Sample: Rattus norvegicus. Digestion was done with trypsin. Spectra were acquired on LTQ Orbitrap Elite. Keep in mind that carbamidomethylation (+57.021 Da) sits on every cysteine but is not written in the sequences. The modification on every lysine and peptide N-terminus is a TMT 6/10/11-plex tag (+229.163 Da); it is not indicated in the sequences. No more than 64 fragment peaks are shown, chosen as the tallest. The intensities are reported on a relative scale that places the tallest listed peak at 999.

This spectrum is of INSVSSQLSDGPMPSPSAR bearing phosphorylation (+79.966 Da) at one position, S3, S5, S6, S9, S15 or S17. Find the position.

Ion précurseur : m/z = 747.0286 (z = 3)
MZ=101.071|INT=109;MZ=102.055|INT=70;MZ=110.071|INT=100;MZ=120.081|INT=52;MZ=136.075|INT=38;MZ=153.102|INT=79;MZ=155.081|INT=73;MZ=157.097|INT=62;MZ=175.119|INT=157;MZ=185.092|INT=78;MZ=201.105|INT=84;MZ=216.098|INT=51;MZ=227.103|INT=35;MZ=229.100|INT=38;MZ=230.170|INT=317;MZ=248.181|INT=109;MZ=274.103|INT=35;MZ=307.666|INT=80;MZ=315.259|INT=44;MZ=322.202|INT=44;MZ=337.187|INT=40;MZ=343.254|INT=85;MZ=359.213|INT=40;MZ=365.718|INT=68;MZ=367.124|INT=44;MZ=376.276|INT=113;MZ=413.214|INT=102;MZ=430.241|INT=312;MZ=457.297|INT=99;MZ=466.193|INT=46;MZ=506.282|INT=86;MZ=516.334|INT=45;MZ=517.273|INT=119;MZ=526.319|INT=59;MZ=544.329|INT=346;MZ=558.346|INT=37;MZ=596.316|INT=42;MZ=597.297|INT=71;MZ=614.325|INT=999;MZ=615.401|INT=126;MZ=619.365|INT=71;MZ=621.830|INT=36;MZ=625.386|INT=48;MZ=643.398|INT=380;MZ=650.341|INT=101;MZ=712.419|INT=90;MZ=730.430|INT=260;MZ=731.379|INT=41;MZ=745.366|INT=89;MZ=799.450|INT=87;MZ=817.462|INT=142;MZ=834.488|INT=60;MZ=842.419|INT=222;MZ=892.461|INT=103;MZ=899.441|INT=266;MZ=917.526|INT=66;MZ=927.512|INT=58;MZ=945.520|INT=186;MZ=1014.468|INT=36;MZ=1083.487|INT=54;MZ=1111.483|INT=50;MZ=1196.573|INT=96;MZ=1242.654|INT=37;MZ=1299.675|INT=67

Ion evidence (b6 at 817.462 and b7 at 945.520) fits S9, not S6. The observation of b5 at 730.430, b6 at 817.462 and b7 at 945.520 is consistent with S9 and inconsistent with S5. A modification at S9 accounts for b3 at 544.329, b4 at 643.398 and b5 at 730.430, whereas one at S3 does not. The answer is S9, corresponding to INSVSSQLS(ph)DGPMPSPSAR.

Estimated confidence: very strong, 99%
Fragment assignments: [(101.071, "imm Q"), (155.081, "internal GP"), (157.097, "internal PS-CO"), (175.119, "y1"), (185.092, "internal PS"), (201.105, "internal PM-CO"), (216.098, "internal SQ"), (229.100, "internal PM"), (230.170, "tag ion"), (307.666, "y6 2+"), (315.259, "a1"), (343.254, "b1"), (413.214, "y4-NH3"), (430.241, "y4"), (457.297, "b2"), (516.334, "a3"), (517.273, "y5"), (526.319, "b3-H2O"), (544.329, "b3"), (596.316, "y6-H2O"), (597.297, "y6-NH3"), (614.325, "y6"), (615.401, "a4"), (625.386, "b4-H2O"), (643.398, "b4"), (712.419, "b5-H2O"), (730.430, "b5"), (745.366, "y7"), (799.450, "b6-H2O"), (817.462, "b6"), (842.419, "y8"), (899.441, "y9"), (917.526, "a7"), (927.512, "b7-H2O"), (945.520, "b7"), (1014.468, "y10"), (1083.487, "y11-H3PO4"), (1196.573, "y12-H3PO4"), (1242.654, "b10-H3PO4"), (1299.675, "b11-H3PO4")]